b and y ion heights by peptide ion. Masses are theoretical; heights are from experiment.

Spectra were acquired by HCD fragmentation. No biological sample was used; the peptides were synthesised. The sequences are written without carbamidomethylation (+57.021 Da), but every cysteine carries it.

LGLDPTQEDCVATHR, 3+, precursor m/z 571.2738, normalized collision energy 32
171.11[29%] [b2]
175.12[18%] [y1]
242.63[2%] [y4^2+]
284.20[5%] [b3]
312.18[10%] [y2]
372.18[2%] [y6^2+]
399.22[18%] [b4]
413.23[15%] [y3]
429.70[2%] [y7^2+]
484.26[33%] [y4]
494.22[3%] [y8^2+]
558.25[6%] [y9^2+]
583.33[10%] [y5]
608.77[16%] [y10^2+]
657.30[100%] [y11^2+]
714.81[24%] [y12^2+]
743.36[15%] [y6]
771.35[4%] [y13^2+]
799.86[13%] [y14^2+]
858.39[15%] [y7]
969.45[3%] [b9]
987.43[17%] [y8]
1115.49[11%] [y9]
1216.54[7%] [y10]
1313.59[3%] [y11]

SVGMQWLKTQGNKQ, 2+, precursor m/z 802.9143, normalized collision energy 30
147.08[47%] [y1]
187.11[34%] [b2]
244.13[100%] [b3]
275.17[40%] [y2]
375.17[22%] [b4]
389.21[13%] [y3]
446.24[31%] [y4]
503.23[25%] [b5]
551.80[7%] [y9^2+]
574.29[10%] [y5]
615.83[15%] [y10^2+]
675.34[55%] [y6]
681.35[18%] [y11^2+]
689.31[21%] [b6]
709.86[87%] [y12^2+]
729.88[15%] [b13^2+]
759.40[14%] [y13^2+]
916.52[58%] [y8]
930.49[5%] [b8]
1031.53[16%] [b9]
1102.60[62%] [y9]
1159.59[13%] [b10]
1216.61[6%] [b11]
1230.66[31%] [y10]
1330.66[12%] [b12]
1361.70[8%] [y11]
1418.72[22%] [y12]
1458.75[8%] [b13]

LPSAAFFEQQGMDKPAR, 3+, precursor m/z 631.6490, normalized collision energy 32
175.12[12%] [y1]
211.14[19%] [b2]
236.16[5%] [y4^2+]
246.16[3%] [y2]
293.67[2%] [y5^2+]
298.18[8%] [b3]
343.21[49%] [y3]
369.21[6%] [b4]
387.70[11%] [y7^2+]
440.25[7%] [b5]
451.73[5%] [y8^2+]
471.30[56%] [y4]
515.76[10%] [y9^2+]
580.28[22%] [y10^2+]
586.33[21%] [y5]
587.32[10%] [b6]
653.81[55%] [y11^2+]
717.37[13%] [y6]
727.35[64%] [y12^2+]
734.39[5%] [b7]
762.87[53%] [y13^2+]
774.39[65%] [y7]
798.39[52%] [y14^2+]
824.40[2%] [b15^2+]
841.90[100%] [y15^2+]
863.43[5%] [b8]
890.43[31%] [y16^2+]
902.45[32%] [y8]
991.49[2%] [b9]
1030.51[19%] [y9]
1159.55[22%] [y10]
1306.62[16%] [y11]
1307.61[6%] [b12]
1453.69[5%] [y12]

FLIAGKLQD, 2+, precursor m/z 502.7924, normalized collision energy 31
134.04[3%] [y1]
261.16[89%] [b2]
262.10[8%] [y2]
372.72[4%] [y7^2+]
374.24[8%] [b3]
375.19[9%] [y3]
503.28[10%] [y4]
560.30[47%] [y5]
631.34[100%] [y6]
744.43[81%] [y7]
857.51[7%] [y8]

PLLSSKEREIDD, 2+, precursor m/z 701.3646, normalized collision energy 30
211.14[100%] [b2]
249.07[10%] [y2]
324.23[34%] [b3]
411.26[12%] [b4]
498.29[5%] [b5]
520.79[11%] [b9^2+]
539.75[9%] [y9^2+]
577.33[40%] [b10^2+]
596.30[67%] [y10^2+]
626.39[4%] [b6]
634.85[61%] [b11^2+]
647.30[7%] [y5]
652.84[31%] [y11^2+]
776.34[16%] [y6]
904.44[16%] [y7]
991.47[35%] [y8]
1040.57[6%] [b9]
1078.50[75%] [y9]
1191.59[60%] [y10]
1304.67[8%] [y11]

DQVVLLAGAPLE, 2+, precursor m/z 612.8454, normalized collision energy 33
148.06[35%] [y1]
244.09[44%] [b2]
261.14[14%] [y2]
343.16[36%] [b3]
358.20[100%] [y3]
429.23[7%] [y4]
442.23[20%] [b4]
486.26[2%] [y5]
555.31[11%] [b5]
557.29[6%] [y6]
668.40[5%] [b6]
670.38[3%] [y7]
739.43[3%] [b7]
783.46[2%] [y8]
796.46[7%] [b8]
867.49[4%] [b9]

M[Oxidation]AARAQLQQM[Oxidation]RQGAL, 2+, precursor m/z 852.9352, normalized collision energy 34
132.10[29%] [y1]
203.14[16%] [y2]
219.08[61%] [b2]
290.12[23%] [b3]
388.22[35%] [y4]
446.22[39%] [b4]
507.76[16%] [b9^2+]
517.26[19%] [b5]
544.32[87%] [y5]
645.31[23%] [b6]
659.33[39%] [b11^2+]
691.36[45%] [y6]
743.90[23%] [y13^2+]
758.40[48%] [b7]
779.42[100%] [y14^2+]
819.41[39%] [y7]
886.46[61%] [b8]
947.47[35%] [y8]
1014.51[29%] [b9]
1060.56[23%] [y9]
1188.62[26%] [y10]
1259.65[42%] [y11]

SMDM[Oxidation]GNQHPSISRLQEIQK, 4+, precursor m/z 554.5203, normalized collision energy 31
147.11[28%] [y1]
219.08[28%] [b2]
275.17[9%] [y2]
334.11[13%] [b3]
388.26[6%] [y3]
433.59[9%] [y11^3+]
557.83[2%] [y9^2+]
578.98[34%] [y15^3+]
601.35[11%] [y10^2+]
627.99[32%] [y16^3+]
649.88[100%] [y11^2+]
666.33[98%] [y17^3+]
710.01[6%] [y18^3+]
718.40[28%] [y12^2+]
782.43[9%] [y13^2+]
839.46[2%] [y14^2+]
867.97[36%] [y15^2+]
1298.74[6%] [y11]

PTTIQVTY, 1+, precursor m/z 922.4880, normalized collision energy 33
182.08[5%] [y1]
199.11[26%] [b2]
283.13[19%] [y2]
300.16[100%] [b3]
382.20[3%] [y3]
413.24[50%] [b4]
510.26[5%] [y4]
541.30[76%] [b5]
623.34[3%] [y5]
640.37[17%] [b6]
741.41[2%] [b7]

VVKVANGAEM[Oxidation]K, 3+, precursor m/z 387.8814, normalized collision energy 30
147.11[38%] [y1]
199.14[31%] [b2]
247.62[7%] [y4^2+]
294.15[65%] [y2]
327.24[36%] [b3]
423.19[35%] [y3]
426.31[11%] [b4]
482.25[100%] [y9^2+]
494.23[21%] [y4]
497.34[13%] [b5]
531.78[37%] [y10^2+]
551.25[59%] [y5]
665.29[30%] [y6]
668.41[4%] [b7]
736.33[84%] [y7]
835.40[90%] [y8]

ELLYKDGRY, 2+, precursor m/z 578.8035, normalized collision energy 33
182.08[3%] [y1]
243.13[76%] [b2]
319.67[12%] [y5^2+]
356.22[18%] [b3]
395.20[63%] [y3]
401.20[28%] [y6^2+]
457.74[41%] [y7^2+]
488.27[19%] [b8^2+]
510.23[56%] [y4]
514.28[17%] [y8^2+]
519.28[2%] [b4]
638.33[92%] [y5]
762.40[4%] [b6]
801.39[100%] [y6]
914.47[49%] [y7]
1027.56[1%] [y8]

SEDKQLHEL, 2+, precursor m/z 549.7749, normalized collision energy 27
132.10[3%] [y1]
217.08[30%] [b2]
261.14[11%] [y2]
332.11[10%] [b3]
384.22[8%] [y6^2+]
398.20[33%] [y3]
419.71[52%] [b7^2+]
441.74[40%] [y7^2+]
460.20[5%] [b4]
484.23[100%] [b8^2+]
506.26[10%] [y8^2+]
511.29[12%] [y4]
588.26[9%] [b5]
639.35[13%] [y5]
701.35[24%] [b6]
767.44[13%] [y6]
838.41[39%] [b7]
882.47[42%] [y7]
967.45[3%] [b8]

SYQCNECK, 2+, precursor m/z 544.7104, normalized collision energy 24
147.11[10%] [y1]
251.10[38%] [b2]
307.14[16%] [y2]
379.16[10%] [b3]
419.66[47%] [y6^2+]
436.19[4%] [y3]
501.19[15%] [y7^2+]
550.23[13%] [y4]
710.26[59%] [y5]
838.32[100%] [y6]
942.31[2%] [b7]

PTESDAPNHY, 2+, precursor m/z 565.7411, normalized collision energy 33
182.08[2%] [y1]
199.11[68%] [b2]
319.14[62%] [y2]
328.15[17%] [b3]
415.18[9%] [b4]
433.18[10%] [y3]
466.69[2%] [y8^2+]
475.20[16%] [b9^2+]
517.21[2%] [y9^2+]
530.24[99%] [y4]
601.27[82%] [y5]
698.30[4%] [b7]
716.30[23%] [y6]
803.33[69%] [y7]
812.34[17%] [b8]
932.37[86%] [y8]
949.40[2%] [b9]
1033.42[100%] [y9]